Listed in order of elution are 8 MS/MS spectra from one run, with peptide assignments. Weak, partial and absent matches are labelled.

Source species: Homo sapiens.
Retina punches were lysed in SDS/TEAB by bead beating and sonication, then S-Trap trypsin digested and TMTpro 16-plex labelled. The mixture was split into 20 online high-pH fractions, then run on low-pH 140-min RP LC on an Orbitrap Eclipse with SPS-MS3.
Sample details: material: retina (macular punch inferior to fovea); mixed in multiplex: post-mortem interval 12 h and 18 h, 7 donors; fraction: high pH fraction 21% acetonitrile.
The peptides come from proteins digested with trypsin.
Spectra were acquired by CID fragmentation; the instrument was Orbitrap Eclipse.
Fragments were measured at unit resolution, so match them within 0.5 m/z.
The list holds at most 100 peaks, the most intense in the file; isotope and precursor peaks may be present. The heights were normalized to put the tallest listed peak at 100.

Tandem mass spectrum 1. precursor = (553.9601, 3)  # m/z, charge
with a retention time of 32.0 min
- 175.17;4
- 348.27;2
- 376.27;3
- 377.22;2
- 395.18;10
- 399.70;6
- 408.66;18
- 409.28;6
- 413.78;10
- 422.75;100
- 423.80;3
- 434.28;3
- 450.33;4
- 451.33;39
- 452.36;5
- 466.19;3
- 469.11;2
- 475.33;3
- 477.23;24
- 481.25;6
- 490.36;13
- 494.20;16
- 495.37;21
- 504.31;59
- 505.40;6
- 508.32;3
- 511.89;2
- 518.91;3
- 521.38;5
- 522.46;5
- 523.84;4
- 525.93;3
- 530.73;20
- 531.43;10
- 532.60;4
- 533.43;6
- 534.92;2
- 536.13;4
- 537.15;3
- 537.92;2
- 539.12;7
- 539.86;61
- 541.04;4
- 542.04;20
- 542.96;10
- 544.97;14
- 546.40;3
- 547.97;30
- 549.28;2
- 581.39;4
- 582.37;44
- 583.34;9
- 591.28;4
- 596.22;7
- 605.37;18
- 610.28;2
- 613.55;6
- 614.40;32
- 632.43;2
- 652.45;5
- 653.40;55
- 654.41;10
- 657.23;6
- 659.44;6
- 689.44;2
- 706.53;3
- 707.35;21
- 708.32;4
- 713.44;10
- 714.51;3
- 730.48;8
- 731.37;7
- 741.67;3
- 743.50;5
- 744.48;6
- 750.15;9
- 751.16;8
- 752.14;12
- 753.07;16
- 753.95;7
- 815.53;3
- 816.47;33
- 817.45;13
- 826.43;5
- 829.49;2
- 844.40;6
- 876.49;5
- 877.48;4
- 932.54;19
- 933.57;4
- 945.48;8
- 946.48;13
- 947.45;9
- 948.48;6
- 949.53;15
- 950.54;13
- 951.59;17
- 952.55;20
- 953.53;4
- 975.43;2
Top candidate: (+304.21)-ETGN(+0.98)HYAMK(+304.21) (95%)
Mods: a TMTpro tag on the N-terminus, deamidation on N4 and a TMTpro tag on K9
Precursor mass error: +0.1 ppm
Explained intensity: 52%
Protein match: cAMP-dependent protein kinase catalytic subunit alpha (PRKACA, P17612)
Precursor neutral mass: 1658.858 Da
Assigned peaks: 408.66 [y4++]; 413.78 [b5-H2O++]; 422.75 [b5++]; 451.33 [y1]; 452.36 [y1 13C]; 477.23 [y5++]; 495.37 [b6-H2O++]; 504.31 [b6++]; 530.73 [b7-H2O++]; 534.92 [y6++]; 539.86 [b7++]; 547.97 [precursor-H2O+++]; 582.37 [y2]; 583.34 [y2 13C]; 653.40 [y3]; 654.41 [y3 13C]; 707.35 [b4]; 708.32 [b4 13C]; 816.47 [y4]; 817.45 [y4 13C]; 826.43 [b5-H2O]; 844.40 [b5]

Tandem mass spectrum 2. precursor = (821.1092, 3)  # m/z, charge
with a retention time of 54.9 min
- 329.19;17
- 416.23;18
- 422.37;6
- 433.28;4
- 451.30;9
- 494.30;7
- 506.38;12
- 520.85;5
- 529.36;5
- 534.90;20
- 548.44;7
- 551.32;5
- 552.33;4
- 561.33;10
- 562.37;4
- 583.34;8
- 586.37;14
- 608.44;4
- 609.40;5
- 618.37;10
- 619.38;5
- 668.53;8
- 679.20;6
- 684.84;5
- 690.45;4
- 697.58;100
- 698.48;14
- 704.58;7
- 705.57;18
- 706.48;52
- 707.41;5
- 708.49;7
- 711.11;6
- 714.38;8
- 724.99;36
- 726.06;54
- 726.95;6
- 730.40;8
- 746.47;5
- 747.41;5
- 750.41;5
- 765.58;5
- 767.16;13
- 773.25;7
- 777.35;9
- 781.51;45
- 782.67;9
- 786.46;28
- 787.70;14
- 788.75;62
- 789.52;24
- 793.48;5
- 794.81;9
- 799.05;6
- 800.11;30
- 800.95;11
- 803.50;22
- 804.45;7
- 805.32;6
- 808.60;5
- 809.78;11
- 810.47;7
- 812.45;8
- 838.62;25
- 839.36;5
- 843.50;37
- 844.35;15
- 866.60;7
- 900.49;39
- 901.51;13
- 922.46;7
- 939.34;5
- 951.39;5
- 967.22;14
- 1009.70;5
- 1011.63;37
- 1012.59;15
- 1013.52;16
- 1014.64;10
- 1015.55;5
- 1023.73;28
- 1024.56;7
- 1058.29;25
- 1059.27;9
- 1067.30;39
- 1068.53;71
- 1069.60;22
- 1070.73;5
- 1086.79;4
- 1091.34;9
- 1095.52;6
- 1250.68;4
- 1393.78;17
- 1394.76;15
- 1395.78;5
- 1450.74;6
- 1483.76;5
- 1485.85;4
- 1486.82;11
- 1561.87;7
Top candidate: (+304.21)-GAQGPAGPAGPP(+15.99)GLIGEQGISGPR (70%)
Precursor neutral mass: 2460.306 Da
Assigned peaks: 329.19 [y3]; 416.23 [y4]; 433.28 [b2]; 506.38 [b9++]; 529.36 [y5]; 561.33 [b3]; 562.37 [b3 13C]; 586.37 [y6]; 618.37 [b4]; 619.38 [b4 13C]; 668.53 [b13++]; 697.58 [y14++]; 714.38 [y7]; 724.99 [b14++]; 726.06 [y15++]; 781.51 [b15++]; 786.46 [b6]; 809.78 [y17++ or b16++]; 838.62 [y18++]; 843.50 [y8 or b7]; 900.49 [y9]; 901.51 [y9 13C]; 967.22 [b19++]; 1011.63 [b9]; 1012.59 [b9 13C]; 1013.52 [y10]; 1014.64 [y10 13C]; 1023.73 [b20++]; 1058.29 [b21-H2O++]; 1067.30 [b21++]; 1068.53 [b10]; 1069.60 [b10 13C]; 1393.78 [y14]; 1394.76 [y14 13C]; 1450.74 [y15]; 1561.87 [b15]

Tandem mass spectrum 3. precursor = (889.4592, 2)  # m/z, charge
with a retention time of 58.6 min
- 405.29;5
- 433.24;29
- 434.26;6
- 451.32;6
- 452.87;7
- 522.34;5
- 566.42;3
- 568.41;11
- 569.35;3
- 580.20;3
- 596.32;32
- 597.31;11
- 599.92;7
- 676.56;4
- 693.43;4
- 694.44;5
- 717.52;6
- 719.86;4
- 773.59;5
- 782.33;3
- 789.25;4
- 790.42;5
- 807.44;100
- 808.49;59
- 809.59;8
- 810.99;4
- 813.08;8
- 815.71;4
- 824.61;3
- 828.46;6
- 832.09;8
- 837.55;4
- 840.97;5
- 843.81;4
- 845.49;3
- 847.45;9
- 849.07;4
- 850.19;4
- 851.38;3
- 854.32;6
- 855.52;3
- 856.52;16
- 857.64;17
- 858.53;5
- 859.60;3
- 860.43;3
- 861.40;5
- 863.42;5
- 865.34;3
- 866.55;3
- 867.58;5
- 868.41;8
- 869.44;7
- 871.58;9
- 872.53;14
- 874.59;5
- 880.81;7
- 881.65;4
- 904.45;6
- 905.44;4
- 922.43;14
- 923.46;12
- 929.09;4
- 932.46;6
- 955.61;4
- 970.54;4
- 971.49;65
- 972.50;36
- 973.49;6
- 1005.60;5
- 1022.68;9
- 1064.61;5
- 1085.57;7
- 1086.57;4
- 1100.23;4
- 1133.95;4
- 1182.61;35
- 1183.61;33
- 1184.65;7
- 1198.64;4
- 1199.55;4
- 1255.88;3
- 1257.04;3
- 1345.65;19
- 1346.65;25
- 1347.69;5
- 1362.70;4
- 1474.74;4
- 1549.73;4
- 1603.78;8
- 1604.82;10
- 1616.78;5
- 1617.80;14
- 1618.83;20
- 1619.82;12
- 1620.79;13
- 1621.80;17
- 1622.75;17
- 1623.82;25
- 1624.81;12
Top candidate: (+304.21)-QYPYN(+0.98)NLYLER (99%)
Mods: a TMTpro tag on the N-terminus and deamidation on N5
Precursor mass error: +1.7 ppm
Explained intensity: 50%
Protein match: NADH dehydrogenase [ubiquinone] 1 beta subcomplex subunit 8, mitochondrial (NDUFB8, O95169)
Precursor neutral mass: 1776.904 Da
Assigned peaks: 405.29 [a1]; 433.24 [b1]; 434.26 [b1 13C]; 568.41 [a2]; 596.32 [b2]; 597.31 [b2 13C]; 790.42 [y6-NH3]; 807.44 [y6]; 808.49 [y6 13C]; 828.46 [a4]; 856.52 [b4]; 904.45 [y7-H2O]; 922.43 [y7]; 971.49 [b5]; 972.50 [b5 13C]; 1182.61 [y9]; 1183.61 [y9 13C]; 1198.64 [b7]; 1345.65 [y10]; 1474.74 [b9]; 1603.78 [b10]; 1604.82 [b10 13C]

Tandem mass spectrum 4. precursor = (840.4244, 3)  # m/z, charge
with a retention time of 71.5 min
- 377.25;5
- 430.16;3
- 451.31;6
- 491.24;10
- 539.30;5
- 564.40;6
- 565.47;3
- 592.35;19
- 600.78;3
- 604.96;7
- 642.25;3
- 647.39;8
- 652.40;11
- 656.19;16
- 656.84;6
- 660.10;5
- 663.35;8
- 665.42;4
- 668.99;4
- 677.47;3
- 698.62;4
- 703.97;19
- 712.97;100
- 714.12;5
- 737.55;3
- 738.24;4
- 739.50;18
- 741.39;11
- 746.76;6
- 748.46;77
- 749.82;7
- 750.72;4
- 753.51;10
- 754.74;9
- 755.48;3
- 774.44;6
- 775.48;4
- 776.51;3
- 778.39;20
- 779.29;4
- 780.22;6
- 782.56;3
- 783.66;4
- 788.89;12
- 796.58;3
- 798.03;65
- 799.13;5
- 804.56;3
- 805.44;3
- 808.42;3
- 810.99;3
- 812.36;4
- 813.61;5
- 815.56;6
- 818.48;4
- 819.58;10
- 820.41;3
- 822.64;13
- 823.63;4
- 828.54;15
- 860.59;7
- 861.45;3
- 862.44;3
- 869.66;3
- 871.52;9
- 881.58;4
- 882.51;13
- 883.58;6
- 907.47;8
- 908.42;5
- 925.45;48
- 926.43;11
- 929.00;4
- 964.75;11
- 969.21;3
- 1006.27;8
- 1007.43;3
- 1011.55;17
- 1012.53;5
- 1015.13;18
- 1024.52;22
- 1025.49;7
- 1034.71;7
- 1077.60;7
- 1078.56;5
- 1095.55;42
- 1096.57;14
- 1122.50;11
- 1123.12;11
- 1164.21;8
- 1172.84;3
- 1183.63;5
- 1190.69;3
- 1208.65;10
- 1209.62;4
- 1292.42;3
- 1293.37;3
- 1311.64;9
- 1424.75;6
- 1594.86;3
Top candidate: (+304.21)-AYLTEEN(+0.98)GQIAVFDATNTTR (95%)
Mods: a TMTpro tag on the N-terminus and deamidation on N7
Precursor mass error: +0.1 ppm
Explained intensity: 70%
Protein match: 6-phosphofructo-2-kinase/fructose-2,6-bisphosphatase 2 (PFKFB2, O60825)
Precursor neutral mass: 2518.251 Da
Assigned peaks: 377.25 [y3]; 491.24 [y4]; 539.30 [b2]; 592.35 [y5]; 604.96 [y11++]; 652.40 [b3]; 663.35 [y6]; 668.99 [y12++]; 703.97 [b10-H2O++]; 712.97 [b10++]; 739.50 [b11-H2O++]; 748.46 [b11++]; 753.51 [b4]; 778.39 [y7]; 779.29 [y7 13C]; 788.89 [b12-H2O++]; 798.03 [b12++]; 819.58 [y15++]; 871.52 [b13++]; 882.51 [b5]; 883.58 [b5 13C]; 907.47 [y8-H2O]; 925.45 [y8]; 926.43 [y8 13C]; 929.00 [b14++]; 964.75 [b15++]; 1011.55 [b6]; 1012.53 [b6 13C]; 1015.13 [b16++]; 1024.52 [y9]; 1025.49 [y9 13C]; 1095.55 [y10]; 1096.57 [y10 13C]; 1122.50 [b18++]; 1164.21 [b19-H2O++]; 1183.63 [b8]; 1208.65 [y11]; 1209.62 [y11 13C]; 1311.64 [b9]; 1424.75 [b10]; 1594.86 [b12]

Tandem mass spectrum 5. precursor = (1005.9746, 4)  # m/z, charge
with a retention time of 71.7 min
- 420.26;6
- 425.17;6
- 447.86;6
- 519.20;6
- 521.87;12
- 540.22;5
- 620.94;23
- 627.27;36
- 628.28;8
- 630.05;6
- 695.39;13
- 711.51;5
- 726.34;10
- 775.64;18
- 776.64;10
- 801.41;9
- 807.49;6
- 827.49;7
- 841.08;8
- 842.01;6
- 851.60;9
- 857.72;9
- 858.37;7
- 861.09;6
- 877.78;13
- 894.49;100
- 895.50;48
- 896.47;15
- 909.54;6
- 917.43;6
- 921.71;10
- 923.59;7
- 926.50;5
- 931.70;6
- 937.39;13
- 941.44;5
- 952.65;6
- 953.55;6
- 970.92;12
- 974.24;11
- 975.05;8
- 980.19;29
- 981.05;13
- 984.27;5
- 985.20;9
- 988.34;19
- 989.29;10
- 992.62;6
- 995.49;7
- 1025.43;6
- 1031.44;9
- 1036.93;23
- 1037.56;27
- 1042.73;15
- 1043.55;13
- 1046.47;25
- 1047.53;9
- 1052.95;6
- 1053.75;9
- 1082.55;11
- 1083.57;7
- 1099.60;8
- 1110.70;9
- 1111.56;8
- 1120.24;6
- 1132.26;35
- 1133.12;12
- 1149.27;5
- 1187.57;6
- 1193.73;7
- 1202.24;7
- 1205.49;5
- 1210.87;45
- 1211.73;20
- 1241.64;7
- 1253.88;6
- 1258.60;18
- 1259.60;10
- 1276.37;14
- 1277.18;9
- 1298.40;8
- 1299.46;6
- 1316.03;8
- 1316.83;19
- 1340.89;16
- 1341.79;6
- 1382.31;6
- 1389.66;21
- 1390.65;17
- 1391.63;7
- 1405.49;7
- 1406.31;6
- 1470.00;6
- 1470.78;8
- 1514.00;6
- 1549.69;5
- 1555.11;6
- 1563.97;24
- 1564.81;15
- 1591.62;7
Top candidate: (+304.21)-LMYDNTSEMPGK(+304.21)EDSIMEEESTPAVSDYSR with an M+1 precursor (99%)
Mods: a TMTpro tag on the N-terminus and a TMTpro tag on K12
Explained intensity: 39%
Protein match: E3 ubiquitin-protein ligase UBR1 (UBR1, Q8IWV7)
Precursor neutral mass: 4019.869 Da (M+1 peak)
Assigned peaks: 425.17 [y3]; 447.86 [y8++]; 540.22 [y4]; 627.27 [y5]; 628.28 [y5 13C]; 695.39 [b9++ or b3-NH3]; 726.34 [y6]; 827.49 [b4]; 857.72 [y15++]; 894.49 [y8]; 895.50 [y8 13C]; 921.71 [y22+++]; 923.59 [b5-H2O]; 941.44 [b5]; 995.49 [y9]; 1082.55 [y10]; 1083.57 [y10 13C]; 1110.70 [b14++]; 1210.87 [b16++]; 1241.64 [b8-NH3]; 1258.60 [b8]; 1259.60 [b8 13C]; 1276.37 [b17++]; 1340.89 [b18++]; 1389.66 [b9]; 1390.65 [b9 13C]; 1563.97 [b22++]

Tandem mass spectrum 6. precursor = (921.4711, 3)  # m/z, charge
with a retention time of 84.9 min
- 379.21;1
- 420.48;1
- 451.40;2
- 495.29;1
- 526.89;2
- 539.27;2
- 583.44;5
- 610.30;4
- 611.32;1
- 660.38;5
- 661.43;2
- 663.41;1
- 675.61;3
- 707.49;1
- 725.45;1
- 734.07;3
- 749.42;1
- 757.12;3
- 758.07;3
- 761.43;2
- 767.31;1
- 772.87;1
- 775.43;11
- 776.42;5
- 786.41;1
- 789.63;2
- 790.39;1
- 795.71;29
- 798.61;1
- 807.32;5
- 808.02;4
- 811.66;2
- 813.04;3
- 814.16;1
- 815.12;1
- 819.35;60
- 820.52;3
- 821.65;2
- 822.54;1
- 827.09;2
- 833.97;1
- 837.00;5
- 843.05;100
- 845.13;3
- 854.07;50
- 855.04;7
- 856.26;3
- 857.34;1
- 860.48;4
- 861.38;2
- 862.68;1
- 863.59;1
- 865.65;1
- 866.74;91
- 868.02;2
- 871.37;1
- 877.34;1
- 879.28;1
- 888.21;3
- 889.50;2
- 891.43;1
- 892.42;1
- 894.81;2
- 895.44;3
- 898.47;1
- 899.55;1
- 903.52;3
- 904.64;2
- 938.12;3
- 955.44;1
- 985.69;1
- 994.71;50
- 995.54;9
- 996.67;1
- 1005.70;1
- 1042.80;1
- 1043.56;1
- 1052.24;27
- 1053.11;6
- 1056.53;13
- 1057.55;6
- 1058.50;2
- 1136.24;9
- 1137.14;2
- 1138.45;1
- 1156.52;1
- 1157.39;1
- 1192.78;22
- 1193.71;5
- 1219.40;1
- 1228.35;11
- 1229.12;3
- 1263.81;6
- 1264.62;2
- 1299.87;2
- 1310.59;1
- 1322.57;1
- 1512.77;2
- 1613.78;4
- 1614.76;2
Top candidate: (+304.21)-DYTRPDLPSGDGQPALDPAIAAAF (99%)
Mods: a TMTpro tag on the N-terminus
Precursor mass error: +1.1 ppm
Explained intensity: 34%
Protein match: Polypyrimidine tract-binding protein 2 (PTBP2, Q9UKA9)
Precursor neutral mass: 2761.391 Da
Assigned peaks: 660.38 [y7]; 661.43 [y7 13C]; 675.61 [b9++]; 761.43 [b11++]; 775.43 [y8]; 776.42 [y8 13C]; 854.07 [b13++]; 938.12 [b15++]; 994.71 [b16++]; 1052.24 [b17++]; 1056.53 [y11]; 1057.55 [y11 13C]; 1136.24 [b19++]; 1192.78 [b20++]; 1228.35 [b21++]; 1263.81 [b22++]

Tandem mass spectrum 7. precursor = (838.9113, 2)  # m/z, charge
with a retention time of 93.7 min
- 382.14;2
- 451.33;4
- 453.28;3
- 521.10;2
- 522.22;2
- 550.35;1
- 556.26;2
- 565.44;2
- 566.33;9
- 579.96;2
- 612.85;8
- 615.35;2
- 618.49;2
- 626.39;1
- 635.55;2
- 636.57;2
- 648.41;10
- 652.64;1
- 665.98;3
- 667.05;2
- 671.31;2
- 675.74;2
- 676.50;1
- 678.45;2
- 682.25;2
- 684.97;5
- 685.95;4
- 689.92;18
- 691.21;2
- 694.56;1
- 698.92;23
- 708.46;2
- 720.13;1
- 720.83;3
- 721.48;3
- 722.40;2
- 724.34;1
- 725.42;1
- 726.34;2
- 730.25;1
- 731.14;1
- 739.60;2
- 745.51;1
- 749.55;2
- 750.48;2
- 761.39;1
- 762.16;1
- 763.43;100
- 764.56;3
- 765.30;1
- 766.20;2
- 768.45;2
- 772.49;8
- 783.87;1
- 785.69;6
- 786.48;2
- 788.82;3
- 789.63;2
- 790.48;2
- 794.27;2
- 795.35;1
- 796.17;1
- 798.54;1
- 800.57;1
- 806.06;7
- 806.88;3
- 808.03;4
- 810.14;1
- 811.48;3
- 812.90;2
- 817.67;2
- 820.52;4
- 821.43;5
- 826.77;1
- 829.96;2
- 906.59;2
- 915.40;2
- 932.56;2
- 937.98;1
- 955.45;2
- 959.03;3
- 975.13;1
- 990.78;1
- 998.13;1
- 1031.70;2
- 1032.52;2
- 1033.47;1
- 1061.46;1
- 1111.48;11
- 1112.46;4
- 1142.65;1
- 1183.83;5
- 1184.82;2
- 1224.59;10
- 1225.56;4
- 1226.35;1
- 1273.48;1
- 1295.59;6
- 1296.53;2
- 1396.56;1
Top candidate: (+304.21)-VC(+57.02)EDFGVIATFD (90%)
Mods: a TMTpro tag on the N-terminus and carbamidomethylation on C2
Precursor mass error: -0.5 ppm
Explained intensity: 13%
Protein match: Glutamine synthetase (GLUL, P15104)
Precursor neutral mass: 1675.808 Da
Assigned peaks: 453.28 [y4]; 566.33 [y5]; 829.96 [precursor-H2O++]; 1111.48 [b7]; 1112.46 [b7 13C]; 1224.59 [b8]; 1225.56 [b8 13C]; 1295.59 [b9]; 1296.53 [b9 13C]

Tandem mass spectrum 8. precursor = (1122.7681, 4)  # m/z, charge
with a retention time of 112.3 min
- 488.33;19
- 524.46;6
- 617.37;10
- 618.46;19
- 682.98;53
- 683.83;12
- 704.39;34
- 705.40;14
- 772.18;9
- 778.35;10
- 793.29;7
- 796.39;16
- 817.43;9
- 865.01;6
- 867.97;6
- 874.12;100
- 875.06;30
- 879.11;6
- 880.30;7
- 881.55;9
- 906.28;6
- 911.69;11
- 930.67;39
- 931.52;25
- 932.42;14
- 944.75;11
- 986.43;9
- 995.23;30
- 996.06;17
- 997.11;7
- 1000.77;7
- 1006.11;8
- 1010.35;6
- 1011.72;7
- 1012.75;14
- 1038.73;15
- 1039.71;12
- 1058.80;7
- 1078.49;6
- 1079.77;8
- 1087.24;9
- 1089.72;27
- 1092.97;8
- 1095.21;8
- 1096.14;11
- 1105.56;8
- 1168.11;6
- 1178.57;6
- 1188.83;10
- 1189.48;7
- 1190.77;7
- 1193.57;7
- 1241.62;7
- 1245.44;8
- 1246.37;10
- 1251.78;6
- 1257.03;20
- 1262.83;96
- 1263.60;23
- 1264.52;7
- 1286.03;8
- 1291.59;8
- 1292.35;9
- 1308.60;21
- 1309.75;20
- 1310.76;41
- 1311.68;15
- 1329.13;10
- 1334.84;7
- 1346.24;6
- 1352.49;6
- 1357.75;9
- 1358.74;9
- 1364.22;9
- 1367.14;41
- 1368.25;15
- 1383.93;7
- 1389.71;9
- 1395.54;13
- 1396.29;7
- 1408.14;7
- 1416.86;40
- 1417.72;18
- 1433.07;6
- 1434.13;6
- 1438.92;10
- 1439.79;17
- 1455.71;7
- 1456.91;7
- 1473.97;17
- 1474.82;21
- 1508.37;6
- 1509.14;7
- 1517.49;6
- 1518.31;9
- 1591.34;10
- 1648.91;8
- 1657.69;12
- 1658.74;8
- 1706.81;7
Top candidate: (+304.21)-SRDN(+0.98)GPDGMEPEGVIESNWNEIVDSFDDM(+15.99)NLSESLLR (90%)
Mods: a TMTpro tag on the N-terminus, deamidation on N4 and oxidation on M29
Precursor mass error: +2.0 ppm
Explained intensity: 34%
Protein match: Eukaryotic initiation factor 4A-I (EIF4A1, P60842)
Precursor neutral mass: 4487.043 Da
Assigned peaks: 488.33 [y4]; 524.46 [b7++]; 617.37 [y5]; 618.46 [b9++]; 682.98 [b10++]; 704.39 [y6]; 705.40 [y6 13C]; 778.35 [b4]; 817.43 [y7]; 874.12 [b14++]; 879.11 [y15++]; 930.67 [b15++]; 995.23 [b16++]; 1038.73 [b17++]; 1078.49 [y9]; 1188.83 [b19++]; 1193.57 [y10]; 1291.59 [y11-NH3]; 1308.60 [y11]; 1309.75 [y11 13C]; 1357.75 [b22-H2O++]; 1455.71 [y12]; 1473.97 [b24++]; 1657.69 [y14]; 1658.74 [y14 13C]